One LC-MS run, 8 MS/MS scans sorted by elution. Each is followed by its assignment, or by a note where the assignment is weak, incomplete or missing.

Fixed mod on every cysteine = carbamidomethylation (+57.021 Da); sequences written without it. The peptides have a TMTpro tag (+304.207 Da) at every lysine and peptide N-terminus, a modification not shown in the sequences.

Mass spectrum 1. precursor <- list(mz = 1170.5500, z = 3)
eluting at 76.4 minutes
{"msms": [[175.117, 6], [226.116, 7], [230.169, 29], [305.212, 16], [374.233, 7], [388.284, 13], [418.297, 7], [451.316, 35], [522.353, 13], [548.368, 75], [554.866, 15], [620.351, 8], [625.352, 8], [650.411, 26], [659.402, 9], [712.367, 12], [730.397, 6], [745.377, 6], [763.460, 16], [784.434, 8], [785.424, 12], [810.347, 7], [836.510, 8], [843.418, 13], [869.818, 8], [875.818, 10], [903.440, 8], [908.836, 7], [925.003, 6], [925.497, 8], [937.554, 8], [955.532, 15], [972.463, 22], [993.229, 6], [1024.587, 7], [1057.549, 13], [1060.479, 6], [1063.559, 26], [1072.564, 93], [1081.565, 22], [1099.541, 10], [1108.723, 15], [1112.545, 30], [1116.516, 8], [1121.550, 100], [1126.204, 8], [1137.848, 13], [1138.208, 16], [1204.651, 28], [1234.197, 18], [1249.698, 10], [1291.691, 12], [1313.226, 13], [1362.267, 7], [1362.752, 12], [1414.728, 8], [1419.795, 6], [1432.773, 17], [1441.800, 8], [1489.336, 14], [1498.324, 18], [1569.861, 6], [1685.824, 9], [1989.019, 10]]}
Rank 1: SHSESAS(+79.97)PSALSSS(+79.97)PNNLSPTGWSQPK via the M+1 peak
Reliability: 35%
Lower-ranked matches: SHSESAS(+79.97)PS(+79.97)ALSSSPNNLSPTGWSQPK via the M+1 peak [15%]; SHSESAS(+79.97)PSALSS(+79.97)SPNNLSPTGWSQPK via the M+1 peak [10%]; SHSESAS(+79.97)PSALS(+79.97)SSPNNLSPTGWSQPK via the M+1 peak [10%]; other [30%]
Localization is not certain.
Ions assigned (top candidate): {"305.212": "whole tag", "451.316": "y1+", "548.368": "y2+", "659.402": "y3-NH3+", "745.377": "b4+", "763.460": "y4+", "903.440": "b6+", "972.463": "b7-H3PO4+", "1060.479": "b18-H3PO4++", "1204.651": "y8+", "1291.691": "y9+"}

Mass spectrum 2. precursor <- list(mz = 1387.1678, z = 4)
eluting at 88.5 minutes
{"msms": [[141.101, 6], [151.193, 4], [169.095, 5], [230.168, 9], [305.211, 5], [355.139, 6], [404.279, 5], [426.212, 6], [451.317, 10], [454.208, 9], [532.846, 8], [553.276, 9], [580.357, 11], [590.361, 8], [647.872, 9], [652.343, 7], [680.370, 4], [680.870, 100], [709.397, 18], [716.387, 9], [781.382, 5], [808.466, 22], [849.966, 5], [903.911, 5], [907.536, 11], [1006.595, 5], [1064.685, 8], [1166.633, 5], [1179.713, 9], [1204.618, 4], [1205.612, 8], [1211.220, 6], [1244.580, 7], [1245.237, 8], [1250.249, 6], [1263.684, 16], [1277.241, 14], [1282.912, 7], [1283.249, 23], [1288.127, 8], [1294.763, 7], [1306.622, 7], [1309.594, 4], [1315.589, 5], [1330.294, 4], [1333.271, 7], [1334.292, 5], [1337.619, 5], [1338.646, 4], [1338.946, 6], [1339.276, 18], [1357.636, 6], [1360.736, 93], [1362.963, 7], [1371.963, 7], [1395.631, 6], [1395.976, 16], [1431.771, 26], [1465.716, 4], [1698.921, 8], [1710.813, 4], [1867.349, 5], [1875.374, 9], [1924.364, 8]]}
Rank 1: VKLDDDS(+79.97)DDDEESKEGQESSSSAANTNPAVAPPCVVVEEK via the M+1 peak
Reliability: 25%
Lower-ranked matches: VKLDDDS(+79.97)DDDEESKEGQESSSSAAN(+0.98)TNPAVAPPCVVVEEK [15%]; VKLDDDS(+79.97)DDDEESKEGQESSSSAANTN(+0.98)PAVAPPCVVVEEK [10%]; VKLDDDS(+79.97)DDDEESKEGQ(+0.98)ESSSSAANTNPAVAPPCVVVEEK [10%]; other [40%]
Deamidation and a 13C precursor both add about 1 Da.
Ions assigned (top candidate): {"141.101": "int(PA-CO)", "169.095": "int(PA)", "305.211": "whole tag", "355.139": "int(PPC)", "404.279": "b1+", "451.317": "y1+", "454.208": "int(PPCV)", "532.846": "b4++", "553.276": "int(PPCVV)", "580.357": "y2+", "590.361": "b5++", "647.872": "b6++", "652.343": "int(PPCVVV)", "680.870": "y9++", "709.397": "y3+", "716.387": "y10++", "808.466": "y4+", "849.966": "y13++", "903.911": "b10++", "907.536": "y5+", "1006.595": "y6+", "1064.685": "b4+", "1166.633": "y7+", "1179.713": "b5+", "1211.220": "b25+++", "1263.684": "y8+", "1282.912": "b27+++", "1283.249": "b27+++ 13C", "1338.946": "b29+++", "1339.276": "b29+++ 13C", "1360.736": "y9+", "1371.963": "b30+++", "1395.631": "b31+++", "1395.976": "b31+++ 13C", "1431.771": "y10+", "1698.921": "y13+"}

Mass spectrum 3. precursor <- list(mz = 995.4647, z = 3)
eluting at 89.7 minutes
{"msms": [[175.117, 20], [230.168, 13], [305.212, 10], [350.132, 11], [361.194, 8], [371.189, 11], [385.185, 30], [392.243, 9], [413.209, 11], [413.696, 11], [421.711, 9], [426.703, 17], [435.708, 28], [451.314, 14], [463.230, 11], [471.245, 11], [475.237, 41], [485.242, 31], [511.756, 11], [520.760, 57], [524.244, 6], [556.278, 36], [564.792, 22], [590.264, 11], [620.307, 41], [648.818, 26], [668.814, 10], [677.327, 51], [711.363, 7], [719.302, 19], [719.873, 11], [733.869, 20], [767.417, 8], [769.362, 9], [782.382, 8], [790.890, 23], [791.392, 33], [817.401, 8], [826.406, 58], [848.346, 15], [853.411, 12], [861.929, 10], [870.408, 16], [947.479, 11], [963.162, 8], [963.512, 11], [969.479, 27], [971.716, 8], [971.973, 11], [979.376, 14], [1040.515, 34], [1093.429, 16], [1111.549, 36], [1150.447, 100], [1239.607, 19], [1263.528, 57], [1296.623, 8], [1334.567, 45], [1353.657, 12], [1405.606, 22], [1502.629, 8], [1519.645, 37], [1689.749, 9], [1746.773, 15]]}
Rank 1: TSTEPQYGQGILSQDAWES(+79.97)LFSR
Reliability: 40%
Lower-ranked matches: TSTEPQYGQGILS(+79.97)QDAWESLFSR [15%]; TSTEPQYGQGILSQDAWESLFS(+79.97)R [5%]; other [40%]
Localization is not certain.
Ions assigned (top candidate): {"175.117": "y1+", "305.212": "whole tag", "1111.549": "b7+", "1296.623": "b9+", "1353.657": "b10+"}

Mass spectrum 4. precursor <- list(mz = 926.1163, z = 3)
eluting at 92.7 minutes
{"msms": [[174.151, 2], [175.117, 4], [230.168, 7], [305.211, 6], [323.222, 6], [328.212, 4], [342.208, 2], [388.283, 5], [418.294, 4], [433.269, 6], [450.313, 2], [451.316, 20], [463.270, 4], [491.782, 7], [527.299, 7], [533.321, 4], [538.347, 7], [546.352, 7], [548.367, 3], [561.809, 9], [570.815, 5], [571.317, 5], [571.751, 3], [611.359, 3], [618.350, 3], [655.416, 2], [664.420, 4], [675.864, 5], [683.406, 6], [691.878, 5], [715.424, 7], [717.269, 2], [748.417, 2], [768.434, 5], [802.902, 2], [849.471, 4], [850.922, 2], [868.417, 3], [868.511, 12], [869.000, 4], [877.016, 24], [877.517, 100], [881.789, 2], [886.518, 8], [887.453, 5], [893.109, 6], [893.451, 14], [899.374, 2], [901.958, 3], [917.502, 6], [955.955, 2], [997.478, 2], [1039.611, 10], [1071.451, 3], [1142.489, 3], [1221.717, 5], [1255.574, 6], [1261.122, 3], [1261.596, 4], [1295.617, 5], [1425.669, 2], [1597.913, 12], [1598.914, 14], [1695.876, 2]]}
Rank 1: QLHLEGASLELS(+79.97)DDDTESK via the M+1 peak
Reliability: 95%
PTMs: phosphorylation on S12
Matched intensity: 25%
Ions assigned: {"305.211": "whole tag", "342.208": "b3++", "433.269": "b1+", "451.316": "y1+", "463.270": "b5++", "491.782": "b6++", "527.299": "b7++", "538.347": "y2+", "546.352": "b2+", "561.809": "b8-H2O++", "570.815": "b8++", "571.317": "b8++ 13C", "618.350": "b9-H2O++", "655.416": "a3+", "683.406": "b3+", "691.878": "b10++", "748.417": "b11++", "768.434": "y4+", "1295.617": "y9-H3PO4+"}

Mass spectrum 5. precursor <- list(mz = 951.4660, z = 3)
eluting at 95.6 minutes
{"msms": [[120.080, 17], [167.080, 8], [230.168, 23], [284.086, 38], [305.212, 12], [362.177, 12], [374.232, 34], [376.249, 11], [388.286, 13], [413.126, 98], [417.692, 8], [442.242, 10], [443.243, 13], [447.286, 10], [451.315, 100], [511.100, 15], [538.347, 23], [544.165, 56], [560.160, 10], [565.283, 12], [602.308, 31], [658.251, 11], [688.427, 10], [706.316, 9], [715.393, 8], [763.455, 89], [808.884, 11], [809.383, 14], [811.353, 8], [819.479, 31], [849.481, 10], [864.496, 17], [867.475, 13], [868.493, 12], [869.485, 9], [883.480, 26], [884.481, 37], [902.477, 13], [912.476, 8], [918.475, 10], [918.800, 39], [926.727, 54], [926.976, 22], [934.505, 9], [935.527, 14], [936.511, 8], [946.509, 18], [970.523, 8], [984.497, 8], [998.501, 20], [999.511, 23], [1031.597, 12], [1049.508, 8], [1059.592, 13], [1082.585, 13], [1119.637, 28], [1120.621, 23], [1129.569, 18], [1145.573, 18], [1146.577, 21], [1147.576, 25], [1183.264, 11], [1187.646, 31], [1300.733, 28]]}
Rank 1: S(+79.97)PHQLLS(+79.97)PSSFSPSATPSQK via the M+1 peak
Reliability: 45%
Lower-ranked matches: S(+79.97)PHQLLSPSSFS(+79.97)PSATPSQK via the M+1 peak [5%]; other [50%]
Localization is not certain.
Ions assigned (top candidate): {"120.080": "immonium F", "305.212": "whole tag", "417.692": "b4++", "451.315": "y1+", "565.283": "b7-H3PO4++", "706.316": "b3+", "763.455": "y4+", "849.481": "b5-H3PO4+", "864.496": "y5+", "918.475": "prec-H3PO4+++", "1129.569": "b7-H3PO4+"}

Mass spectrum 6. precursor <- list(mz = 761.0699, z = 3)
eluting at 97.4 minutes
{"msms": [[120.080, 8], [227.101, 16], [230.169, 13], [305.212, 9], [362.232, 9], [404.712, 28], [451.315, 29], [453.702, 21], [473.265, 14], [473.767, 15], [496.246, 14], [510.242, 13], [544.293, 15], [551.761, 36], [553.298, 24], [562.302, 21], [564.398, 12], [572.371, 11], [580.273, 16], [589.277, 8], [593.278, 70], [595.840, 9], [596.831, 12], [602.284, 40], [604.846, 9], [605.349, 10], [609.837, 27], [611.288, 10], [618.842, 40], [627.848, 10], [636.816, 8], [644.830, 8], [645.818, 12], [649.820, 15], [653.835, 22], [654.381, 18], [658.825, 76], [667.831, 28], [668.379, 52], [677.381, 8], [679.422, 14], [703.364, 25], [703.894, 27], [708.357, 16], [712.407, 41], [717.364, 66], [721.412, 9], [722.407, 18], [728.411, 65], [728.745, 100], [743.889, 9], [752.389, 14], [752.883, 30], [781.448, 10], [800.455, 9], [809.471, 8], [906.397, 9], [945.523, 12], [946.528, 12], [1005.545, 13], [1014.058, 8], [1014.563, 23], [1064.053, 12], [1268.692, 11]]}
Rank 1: GPLS(+79.97)SAPEIVHEDLK via the M+1 peak
Reliability: 35%
Lower-ranked matches: GPLSS(+79.97)APEIVHEDLK via the M+1 peak [30%]; other [35%]
Localization is not certain.
Ions assigned (top candidate): {"305.212": "whole tag", "362.232": "b1+", "451.315": "y1+", "473.265": "y5++", "473.767": "y5++ 13C", "564.398": "y2+", "572.371": "b3+", "679.422": "y3+", "945.523": "y5+", "946.528": "y5+ 13C", "1268.692": "y8-H2O+"}

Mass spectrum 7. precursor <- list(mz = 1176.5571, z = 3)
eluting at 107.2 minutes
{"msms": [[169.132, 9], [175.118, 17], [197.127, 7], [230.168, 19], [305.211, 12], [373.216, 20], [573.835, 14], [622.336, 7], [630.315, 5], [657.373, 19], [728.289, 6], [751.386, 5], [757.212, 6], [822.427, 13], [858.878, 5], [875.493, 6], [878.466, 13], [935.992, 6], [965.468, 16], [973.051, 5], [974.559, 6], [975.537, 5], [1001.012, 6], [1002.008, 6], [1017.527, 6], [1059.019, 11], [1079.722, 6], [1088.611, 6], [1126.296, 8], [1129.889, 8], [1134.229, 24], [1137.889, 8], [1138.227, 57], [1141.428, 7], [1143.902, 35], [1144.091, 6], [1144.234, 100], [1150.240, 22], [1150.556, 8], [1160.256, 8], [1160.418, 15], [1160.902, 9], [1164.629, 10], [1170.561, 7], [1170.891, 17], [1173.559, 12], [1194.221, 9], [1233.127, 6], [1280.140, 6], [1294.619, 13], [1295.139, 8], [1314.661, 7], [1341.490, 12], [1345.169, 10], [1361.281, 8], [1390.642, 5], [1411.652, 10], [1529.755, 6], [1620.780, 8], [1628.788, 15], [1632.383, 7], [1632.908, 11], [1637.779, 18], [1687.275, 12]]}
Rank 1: STEEVDMKNIN(+0.98)MDNDLEVLT(+79.97)SSPTR
Reliability: 30%
Lower-ranked matches: STEEVDMKN(+0.98)INMDNDLEVLT(+79.97)SSPTR [30%]; STEEVDMKNINMDN(+0.98)DLEVLT(+79.97)SSPTR [15%]; STEEVDMKNINMDNDLEVLTSS(+79.97)PTR via the M+1 peak [10%]; other [15%]
Organism: Homo sapiens
Ions assigned (top candidate): {"175.118": "y1+", "305.211": "whole tag", "373.216": "y3+", "622.336": "b3+", "630.315": "y6-H3PO4+", "728.289": "y6+", "751.386": "b4+", "878.466": "b10++", "935.992": "b11++", "965.468": "b6+", "1059.019": "b13++", "1143.902": "prec-H3PO4+++", "1144.234": "prec-H3PO4+++ 13C", "1170.561": "prec-H2O+++", "1170.891": "prec-NH3+++", "1173.559": "b15++", "1233.127": "y19-H3PO4++", "1294.619": "b17++", "1411.652": "y12+"}

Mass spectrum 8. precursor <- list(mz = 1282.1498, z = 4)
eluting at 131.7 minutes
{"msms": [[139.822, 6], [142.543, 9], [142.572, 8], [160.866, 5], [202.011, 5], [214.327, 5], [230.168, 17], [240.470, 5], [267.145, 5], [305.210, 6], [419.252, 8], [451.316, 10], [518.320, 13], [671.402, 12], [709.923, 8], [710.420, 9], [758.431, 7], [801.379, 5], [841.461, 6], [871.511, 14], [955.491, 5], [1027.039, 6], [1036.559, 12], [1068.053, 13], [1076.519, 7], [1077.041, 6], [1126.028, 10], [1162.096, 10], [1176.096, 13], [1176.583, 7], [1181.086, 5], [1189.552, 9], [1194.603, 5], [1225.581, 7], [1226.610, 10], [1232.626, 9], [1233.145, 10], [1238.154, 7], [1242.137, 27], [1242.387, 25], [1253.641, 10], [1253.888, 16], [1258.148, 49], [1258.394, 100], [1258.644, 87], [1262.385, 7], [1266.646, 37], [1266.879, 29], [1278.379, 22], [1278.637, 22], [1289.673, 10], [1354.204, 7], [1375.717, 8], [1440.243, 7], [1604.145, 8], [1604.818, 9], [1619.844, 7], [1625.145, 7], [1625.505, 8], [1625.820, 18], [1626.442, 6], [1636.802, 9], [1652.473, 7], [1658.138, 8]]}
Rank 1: NIAT(+79.97)GSAENEEKSEVQAIIESTPELDM(+15.99)DKDLSGYK via the M+1 peak
Reliability: 45%
Lower-ranked matches: NIATGS(+79.97)AENEEKSEVQAIIESTPELDM(+15.99)DKDLSGYK via the M+1 peak [35%]; NIATGSAENEEKS(+79.97)EVQAIIESTPELDM(+15.99)DKDLSGYK via the M+1 peak [5%]; other [15%]
Localization is not certain.
Organism: Bos taurus
Ions assigned (top candidate): {"305.210": "whole tag", "419.252": "b1+", "451.316": "y1+", "671.402": "y3+", "709.923": "y7++", "710.420": "y7++ 13C", "758.431": "y4+", "871.511": "y5+", "1068.053": "y13++", "1162.096": "y15++", "1226.610": "y16++"}

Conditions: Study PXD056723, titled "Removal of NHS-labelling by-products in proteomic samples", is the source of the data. Organisms in this study: Homo sapiens and Bos taurus. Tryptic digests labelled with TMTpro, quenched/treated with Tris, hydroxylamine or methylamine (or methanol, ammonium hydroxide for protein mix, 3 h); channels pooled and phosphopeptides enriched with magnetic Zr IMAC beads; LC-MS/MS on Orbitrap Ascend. Conditions of this sample: strain: Expi293; material: cell line tryptic peptides; treatment: pooled quench conditions; extract: phosphopeptide enriched (Zr IMAC); pooled channels: Tris, hydroxylamine, methylamine quench. Enzyme used for proteolysis: trypsin. Acquisition details: instrument Orbitrap Ascend, fragmentation HCD.